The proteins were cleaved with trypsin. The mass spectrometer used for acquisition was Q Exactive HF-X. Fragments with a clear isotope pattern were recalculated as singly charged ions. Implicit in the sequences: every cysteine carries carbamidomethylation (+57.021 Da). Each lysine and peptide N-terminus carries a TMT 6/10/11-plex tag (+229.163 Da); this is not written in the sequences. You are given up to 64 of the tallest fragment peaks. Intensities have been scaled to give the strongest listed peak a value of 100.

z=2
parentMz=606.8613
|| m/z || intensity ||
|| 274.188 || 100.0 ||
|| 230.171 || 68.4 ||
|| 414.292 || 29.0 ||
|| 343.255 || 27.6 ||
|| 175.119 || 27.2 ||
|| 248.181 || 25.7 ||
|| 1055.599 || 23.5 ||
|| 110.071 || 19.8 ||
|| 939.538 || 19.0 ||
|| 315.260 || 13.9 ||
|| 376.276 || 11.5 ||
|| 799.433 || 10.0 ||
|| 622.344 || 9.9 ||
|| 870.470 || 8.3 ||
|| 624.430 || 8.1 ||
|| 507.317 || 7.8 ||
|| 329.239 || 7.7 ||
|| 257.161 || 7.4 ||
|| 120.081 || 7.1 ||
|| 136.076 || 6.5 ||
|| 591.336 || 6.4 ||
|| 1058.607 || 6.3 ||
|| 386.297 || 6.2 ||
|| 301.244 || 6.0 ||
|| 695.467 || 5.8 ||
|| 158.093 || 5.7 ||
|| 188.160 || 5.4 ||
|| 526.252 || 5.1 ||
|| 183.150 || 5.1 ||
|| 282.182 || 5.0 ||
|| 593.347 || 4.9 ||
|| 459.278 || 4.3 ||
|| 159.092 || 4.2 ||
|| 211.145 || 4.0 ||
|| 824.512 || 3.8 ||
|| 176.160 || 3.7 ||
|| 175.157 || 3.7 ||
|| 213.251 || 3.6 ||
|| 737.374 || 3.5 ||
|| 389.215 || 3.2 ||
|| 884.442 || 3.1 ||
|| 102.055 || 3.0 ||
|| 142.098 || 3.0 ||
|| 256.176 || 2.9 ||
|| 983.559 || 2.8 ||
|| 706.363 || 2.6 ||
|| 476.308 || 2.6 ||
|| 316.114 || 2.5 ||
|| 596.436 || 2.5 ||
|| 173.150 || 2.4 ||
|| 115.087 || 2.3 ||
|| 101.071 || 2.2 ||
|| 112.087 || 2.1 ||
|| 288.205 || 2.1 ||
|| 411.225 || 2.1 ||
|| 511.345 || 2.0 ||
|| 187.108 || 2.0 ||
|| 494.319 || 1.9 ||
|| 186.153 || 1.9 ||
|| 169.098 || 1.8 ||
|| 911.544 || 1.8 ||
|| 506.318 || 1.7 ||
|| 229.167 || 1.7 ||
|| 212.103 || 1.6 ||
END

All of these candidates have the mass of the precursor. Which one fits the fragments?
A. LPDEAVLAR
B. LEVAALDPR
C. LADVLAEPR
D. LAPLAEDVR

LAPLAEDVR, option D.

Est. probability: 0.99
What each peak is:
274.188 y2+
230.171 whole tag
414.292 b2+
343.255 b1+
175.119 y1+
939.538 b7+
315.260 a1+
799.433 y7+
870.470 y8+
624.430 b4+
257.161 y2-NH3+
386.297 a2+
695.467 b5+
158.093 y1-NH3+
526.252 int. PLAED
183.150 int. PL-CO
282.182 int. APL
211.145 int. PL
824.512 b6+
389.215 y3+
102.055 immonium E
256.176 y2-H2O+
316.114 int. AED
596.436 a4+
112.087 immonium R-NH3
411.225 int. PLAE
511.345 b3+
169.098 int. AP
911.544 a7+